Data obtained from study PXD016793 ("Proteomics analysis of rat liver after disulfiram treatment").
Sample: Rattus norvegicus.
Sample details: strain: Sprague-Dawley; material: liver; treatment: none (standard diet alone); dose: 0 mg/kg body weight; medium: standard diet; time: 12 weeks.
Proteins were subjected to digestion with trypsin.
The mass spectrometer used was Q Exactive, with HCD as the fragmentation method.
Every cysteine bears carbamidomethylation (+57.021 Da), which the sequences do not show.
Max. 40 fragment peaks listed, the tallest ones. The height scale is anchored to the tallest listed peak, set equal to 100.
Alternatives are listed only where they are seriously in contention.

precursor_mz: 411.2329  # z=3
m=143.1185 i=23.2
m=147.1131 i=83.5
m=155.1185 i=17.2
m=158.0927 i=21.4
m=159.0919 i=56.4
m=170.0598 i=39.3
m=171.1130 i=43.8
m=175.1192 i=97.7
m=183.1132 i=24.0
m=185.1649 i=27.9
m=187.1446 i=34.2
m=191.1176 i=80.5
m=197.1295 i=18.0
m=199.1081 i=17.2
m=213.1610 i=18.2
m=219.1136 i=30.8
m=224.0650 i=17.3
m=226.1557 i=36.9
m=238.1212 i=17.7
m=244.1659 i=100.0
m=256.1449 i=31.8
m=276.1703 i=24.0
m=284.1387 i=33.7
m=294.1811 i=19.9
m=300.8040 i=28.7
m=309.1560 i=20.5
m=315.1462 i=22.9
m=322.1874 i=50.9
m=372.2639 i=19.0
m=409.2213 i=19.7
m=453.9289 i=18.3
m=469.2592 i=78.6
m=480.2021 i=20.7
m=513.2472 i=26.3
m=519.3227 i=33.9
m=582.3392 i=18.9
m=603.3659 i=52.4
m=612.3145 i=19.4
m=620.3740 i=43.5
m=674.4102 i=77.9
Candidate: TPWQVTFKPK
Match probability: 99%
Elemental formula: C60H90N14O14
Monoisotopic mass: 1230.6761 Da
Precursor error: +0.6 ppm
Share of listed intensity explained: 30%
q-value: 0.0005
Precursor neutral mass: 1230.677 Da
Order taken from the database: T1-P2, W3-Q4, T6-F7
Fragment matches:
m=143.1185 i=23.2 (?)
m=147.1131 i=83.5 (y_1)
m=155.1185 i=17.2 (?)
m=158.0927 i=21.4 (?)
m=159.0919 i=56.4 (imm W)
m=170.0598 i=39.3 (?)
m=171.1130 i=43.8 (a_2)
m=175.1192 i=97.7 (?)
m=183.1132 i=24.0 (?)
m=185.1649 i=27.9 (?)
m=187.1446 i=34.2 (?)
m=191.1176 i=80.5 (?)
m=197.1295 i=18.0 (?)
m=199.1081 i=17.2 (b_2)
m=213.1610 i=18.2 (?)
m=219.1136 i=30.8 (?)
m=224.0650 i=17.3 (?)
m=226.1557 i=36.9 (y_2-18)
m=238.1212 i=17.7 (?)
m=244.1659 i=100.0 (y_2)
m=256.1449 i=31.8 (?)
m=276.1703 i=24.0 (?)
m=284.1387 i=33.7 (?)
m=294.1811 i=19.9 (?)
m=300.8040 i=28.7 (?)
m=309.1560 i=20.5 (?)
m=315.1462 i=22.9 (?)
m=322.1874 i=50.9 (?)
m=372.2639 i=19.0 (y_3)
m=409.2213 i=19.7 (?)
m=453.9289 i=18.3 (?)
m=469.2592 i=78.6 (?)
m=480.2021 i=20.7 (?)
m=513.2472 i=26.3 (b_4)
m=519.3227 i=33.9 (?)
m=582.3392 i=18.9 (?)
m=603.3659 i=52.4 (?)
m=612.3145 i=19.4 (b_5)
m=620.3740 i=43.5 (y_5)
m=674.4102 i=77.9 (?)